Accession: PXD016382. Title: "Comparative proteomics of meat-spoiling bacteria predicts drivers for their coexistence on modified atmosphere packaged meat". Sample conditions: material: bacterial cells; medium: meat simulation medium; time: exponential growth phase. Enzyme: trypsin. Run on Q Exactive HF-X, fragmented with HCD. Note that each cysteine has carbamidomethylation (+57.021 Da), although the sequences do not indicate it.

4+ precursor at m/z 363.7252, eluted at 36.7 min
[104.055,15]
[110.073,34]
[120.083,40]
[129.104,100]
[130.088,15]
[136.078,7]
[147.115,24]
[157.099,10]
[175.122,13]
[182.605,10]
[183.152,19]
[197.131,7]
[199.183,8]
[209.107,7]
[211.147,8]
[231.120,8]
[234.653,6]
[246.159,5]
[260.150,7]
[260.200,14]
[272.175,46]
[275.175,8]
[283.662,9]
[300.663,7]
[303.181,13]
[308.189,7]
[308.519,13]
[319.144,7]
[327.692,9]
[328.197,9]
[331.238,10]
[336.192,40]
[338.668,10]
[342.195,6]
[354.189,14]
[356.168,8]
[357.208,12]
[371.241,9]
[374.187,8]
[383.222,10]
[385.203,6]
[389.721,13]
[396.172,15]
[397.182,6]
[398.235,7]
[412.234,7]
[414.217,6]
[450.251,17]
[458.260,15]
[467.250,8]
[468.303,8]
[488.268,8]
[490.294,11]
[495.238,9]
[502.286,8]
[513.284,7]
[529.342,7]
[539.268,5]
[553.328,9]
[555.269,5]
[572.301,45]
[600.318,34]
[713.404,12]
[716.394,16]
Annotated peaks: 129.104: y1-H2O+ | 110.073: immonium H | 600.318: y6+ | 147.115: y1+ | 130.088: y1-NH3+ | 308.519: y9+++ | 357.208: y7++ | 713.404: y7+ | 275.175: y3+ | 211.147: b2-NH3+ | 513.284: y5+ | 300.663: y6++ | 412.234: y4+ | 529.342: b5+
ID: VKLTSPIISTHAGK (0.99)
Theoretical neutral mass: 1450.8508 Da; Error: +14.4 ppm; Bond coverage: 7 of 13; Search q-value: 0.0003; Source protein: DegV family protein (RAK27_17805, A0AAW9K8J9); Residues the ladder does not order: V1-S5, P6-I7, A12-G13